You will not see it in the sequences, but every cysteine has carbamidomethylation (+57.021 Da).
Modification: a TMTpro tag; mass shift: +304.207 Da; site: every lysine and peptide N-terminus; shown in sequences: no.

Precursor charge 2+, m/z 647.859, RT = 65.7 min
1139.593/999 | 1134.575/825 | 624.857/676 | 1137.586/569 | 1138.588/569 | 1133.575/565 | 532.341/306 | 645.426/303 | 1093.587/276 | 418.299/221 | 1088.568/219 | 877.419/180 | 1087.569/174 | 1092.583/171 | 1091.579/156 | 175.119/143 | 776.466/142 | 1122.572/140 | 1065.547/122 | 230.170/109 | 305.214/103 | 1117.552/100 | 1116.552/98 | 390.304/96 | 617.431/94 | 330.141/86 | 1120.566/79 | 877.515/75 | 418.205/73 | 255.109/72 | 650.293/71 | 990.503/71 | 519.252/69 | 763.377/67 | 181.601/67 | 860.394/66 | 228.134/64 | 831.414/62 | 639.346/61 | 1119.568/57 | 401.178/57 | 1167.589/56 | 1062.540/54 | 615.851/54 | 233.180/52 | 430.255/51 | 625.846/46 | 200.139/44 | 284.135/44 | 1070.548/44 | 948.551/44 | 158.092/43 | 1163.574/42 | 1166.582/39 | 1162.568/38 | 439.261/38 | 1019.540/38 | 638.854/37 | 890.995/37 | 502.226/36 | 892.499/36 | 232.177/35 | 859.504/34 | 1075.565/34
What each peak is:
175.119 y1
418.205 y4
519.252 y5
650.293 y6
763.377 y7
877.419 y8
418.299 b1
532.341 b2
645.426 b3
776.466 b4
877.515 b5
948.551 b6
158.092 y1-NH3
330.141 y3-NH3
401.178 y4-NH3
502.226 y5-NH3
860.394 y8-NH3
859.504 b5-H2O
390.304 a1
617.431 a3
638.854 precursor-H2O^2
639.346 precursor-NH3^2
305.214 tag ion
Proposed peptides:
1. LNIMTAGS(fo)R (high, 90%)
Formula: C48[13C]7H96N14[15N]2O17S | Monoisotopic mass: 1293.7036 Da | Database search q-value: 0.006 | Species: Mus musculus

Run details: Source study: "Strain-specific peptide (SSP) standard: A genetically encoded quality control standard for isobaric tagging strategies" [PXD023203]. Species sampled: Mus musculus. The sample was digested using trypsin. Data were collected with HCD fragmentation on Orbitrap Eclipse.